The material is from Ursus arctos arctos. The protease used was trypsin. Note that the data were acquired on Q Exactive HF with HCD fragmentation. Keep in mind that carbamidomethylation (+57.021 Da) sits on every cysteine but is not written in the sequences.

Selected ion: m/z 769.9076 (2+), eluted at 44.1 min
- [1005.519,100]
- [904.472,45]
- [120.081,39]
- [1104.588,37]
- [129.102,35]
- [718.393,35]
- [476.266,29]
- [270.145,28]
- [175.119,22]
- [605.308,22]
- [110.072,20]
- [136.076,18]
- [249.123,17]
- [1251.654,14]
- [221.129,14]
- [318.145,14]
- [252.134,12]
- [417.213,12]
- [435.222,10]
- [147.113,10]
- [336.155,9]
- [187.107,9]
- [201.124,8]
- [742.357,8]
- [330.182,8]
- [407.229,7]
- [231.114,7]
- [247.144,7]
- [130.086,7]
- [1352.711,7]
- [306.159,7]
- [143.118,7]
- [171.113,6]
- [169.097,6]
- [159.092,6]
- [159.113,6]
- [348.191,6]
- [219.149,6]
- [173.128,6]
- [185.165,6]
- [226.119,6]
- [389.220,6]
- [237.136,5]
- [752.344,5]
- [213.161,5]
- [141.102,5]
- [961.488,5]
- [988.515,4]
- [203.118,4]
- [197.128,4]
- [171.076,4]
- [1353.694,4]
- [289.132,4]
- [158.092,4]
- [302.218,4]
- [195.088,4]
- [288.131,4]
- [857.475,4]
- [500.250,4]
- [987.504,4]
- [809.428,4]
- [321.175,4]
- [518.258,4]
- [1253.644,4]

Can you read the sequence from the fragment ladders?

Charge 2+ and m/z 769.9076 put the neutral mass of the precursor at 1537.801 Da.

Take water plus a proton (19.018) as the start and read the y series from the C-terminus:
y1 175.119: +156.101 = R
y2 306.159: +131.040 = M
y4 476.266: +170.107 = a gap, perhaps A + V, or G + L/I
y5 605.308: +129.042 = E
y6 718.393: +113.085 = L/I
y7 904.472: +186.079 = W
y8 1005.519: +101.047 = T
y9 1104.588: +99.069 = V
y10 1251.654: +147.066 = F
y11 1352.711: +101.057 = T
How far from the last y ion to MH+? 186.10 = a gap, perhaps W, or S + V

b ions: N-terminus first, starting mass one proton (1.007):
b2 187.107: +186.100 = a gap, perhaps S + V
b4 435.222: +248.115 = a gap, perhaps F + T

These steps get as far as (186.100 Da)TFVTWLE(170.107 Da)MR, leaving the gaps open. I and L are not distinguished.

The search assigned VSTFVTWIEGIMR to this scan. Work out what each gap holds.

186.100: VS, 186.100 by calculation
170.107: GI, 170.106 by calculation
The peptide's calculated mass is 1537.796 Da.

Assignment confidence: very high, 99%
Annotation:
120.081: F immonium
143.118: int GI-CO
158.092: y1-NH3
159.092: W immonium
159.113: a2
169.097: b2-H2O
171.113: int GI
173.128: int VT-CO
175.119: y1
187.107: b2
201.124: int VT
219.149: int FV-CO
221.129: int TF-CO
231.114: int TF-H2O
247.144: int FV
249.123: int TF
270.145: b3-H2O
289.132: y2-NH3
306.159: y2
318.145: int STF-H2O
330.182: int TFV-H2O
336.155: int STF
348.191: int TFV
407.229: a4
417.213: b4-H2O
435.222: b4
476.266: y4
605.308: y5
718.393: y6
904.472: y7
987.504: y8-H2O
988.515: y8-H2O isotope
1005.519: y8
1104.588: y9
1251.654: y10
1352.711: y11